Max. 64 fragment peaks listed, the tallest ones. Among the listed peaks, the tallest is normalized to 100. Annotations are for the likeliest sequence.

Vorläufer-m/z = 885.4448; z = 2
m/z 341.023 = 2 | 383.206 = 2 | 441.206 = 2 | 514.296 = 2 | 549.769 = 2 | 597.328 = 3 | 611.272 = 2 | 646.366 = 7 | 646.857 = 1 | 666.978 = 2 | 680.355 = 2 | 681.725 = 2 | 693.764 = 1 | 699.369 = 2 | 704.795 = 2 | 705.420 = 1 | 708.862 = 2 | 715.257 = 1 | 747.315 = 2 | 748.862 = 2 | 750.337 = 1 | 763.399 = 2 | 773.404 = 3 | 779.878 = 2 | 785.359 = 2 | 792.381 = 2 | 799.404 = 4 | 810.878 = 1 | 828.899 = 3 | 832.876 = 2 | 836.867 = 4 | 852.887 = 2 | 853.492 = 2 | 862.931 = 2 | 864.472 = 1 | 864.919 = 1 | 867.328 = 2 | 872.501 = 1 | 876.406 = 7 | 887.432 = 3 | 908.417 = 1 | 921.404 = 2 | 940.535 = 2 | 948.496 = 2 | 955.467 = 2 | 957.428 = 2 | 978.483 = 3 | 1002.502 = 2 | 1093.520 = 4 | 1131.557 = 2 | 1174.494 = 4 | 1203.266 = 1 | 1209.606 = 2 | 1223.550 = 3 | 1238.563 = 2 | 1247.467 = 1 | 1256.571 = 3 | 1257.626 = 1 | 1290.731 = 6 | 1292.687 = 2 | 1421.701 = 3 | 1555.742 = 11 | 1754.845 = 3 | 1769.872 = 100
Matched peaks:
mz,ion
1769.872,p
1555.742,y12
1093.520,y9
1421.701,b12
1256.571,y10
828.899,y13^2
978.483,y8
514.296,b4
763.399,y6
383.206,b3-H2O
792.381,b6
1238.563,y10-H2O
864.472,y7
Candidates:
  ITWLYDNTTGKQW(ox)K | low, 60%

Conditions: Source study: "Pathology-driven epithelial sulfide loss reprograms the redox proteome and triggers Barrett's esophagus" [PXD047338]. The analysed material came from Homo sapiens. Sample details: material: esophageal biopsy. The proteins had been digested by trypsin. Instrument of acquisition: timsTOF Pro 2.